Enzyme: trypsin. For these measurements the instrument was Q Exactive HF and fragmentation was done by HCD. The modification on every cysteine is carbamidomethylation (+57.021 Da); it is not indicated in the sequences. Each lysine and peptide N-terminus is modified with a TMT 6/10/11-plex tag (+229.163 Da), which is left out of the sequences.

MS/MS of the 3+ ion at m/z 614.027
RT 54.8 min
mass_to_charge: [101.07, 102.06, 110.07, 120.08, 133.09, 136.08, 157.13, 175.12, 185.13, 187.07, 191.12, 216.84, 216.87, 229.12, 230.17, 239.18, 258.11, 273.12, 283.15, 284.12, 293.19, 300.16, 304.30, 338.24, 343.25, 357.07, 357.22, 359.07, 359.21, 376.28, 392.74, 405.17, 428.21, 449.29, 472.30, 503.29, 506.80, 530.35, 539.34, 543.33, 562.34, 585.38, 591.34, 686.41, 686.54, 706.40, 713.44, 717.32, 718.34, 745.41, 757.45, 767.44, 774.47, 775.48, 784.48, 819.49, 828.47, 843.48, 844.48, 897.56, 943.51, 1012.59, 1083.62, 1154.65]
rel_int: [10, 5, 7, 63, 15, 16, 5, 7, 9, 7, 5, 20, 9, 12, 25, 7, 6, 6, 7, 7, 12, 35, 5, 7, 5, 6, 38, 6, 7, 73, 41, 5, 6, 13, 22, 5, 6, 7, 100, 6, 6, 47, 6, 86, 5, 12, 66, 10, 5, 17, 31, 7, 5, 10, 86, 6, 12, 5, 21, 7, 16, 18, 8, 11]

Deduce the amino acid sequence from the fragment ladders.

The neutral mass calculated from the precursor m/z 614.027 and charge 3+ is 1839.059 Da.

The y ions, taken from the C-terminus, build up from water plus a proton (19.018):
y1 376.28: +357.26 = K(+229.16)
y2 539.34: +163.06 = Y
y3 686.41: +147.07 = F
y4 757.45: +71.04 = A
y5 828.47: +71.02 = A
y6 943.51: +115.04 = D
Interval from the last y ion to the full peptide (MH+): 896.56 = residues left unassigned

Beginning at a proton (1.007), read the b ions from the N-terminus:
b1 359.21: +358.20 = E with the terminal +229.16
b2 472.30: +113.09 = L/I
b3 585.38: +113.08 = L/I
b4 713.44: +128.06 = Q
b5 784.48: +71.04 = A
b6 897.56: +113.08 = L/I
b7 1012.59: +115.03 = D
b8 1083.62: +71.03 = A

The matching peptide is EILQALDAAFYK; 1839.055 Da is its calculated mass. The masses do not tell L from I, so that choice is not read from the ladders.

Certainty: 99%
Identified fragments:
- 101.07: Q immonium
- 102.06: E immonium
- 120.08: F immonium
- 136.08: Y immonium
- 157.13: internal-AL-CO
- 185.13: internal-AL
- 187.07: internal-DA
- 229.12: internal-LD
- 230.17: cleaved tag
- 258.11: internal-DAA
- 300.16: internal-ALD
- 359.21: b1
- 376.28: y1
- 428.21: internal-QALD
- 472.30: b2
- 539.34: y2
- 585.38: b3
- 686.41: y3
- 713.44: b4
- 757.45: y4
- 767.44: b5-NH3
- 784.48: b5
- 828.47: y5
- 897.56: b6
- 943.51: y6
- 1012.59: b7
- 1083.62: b8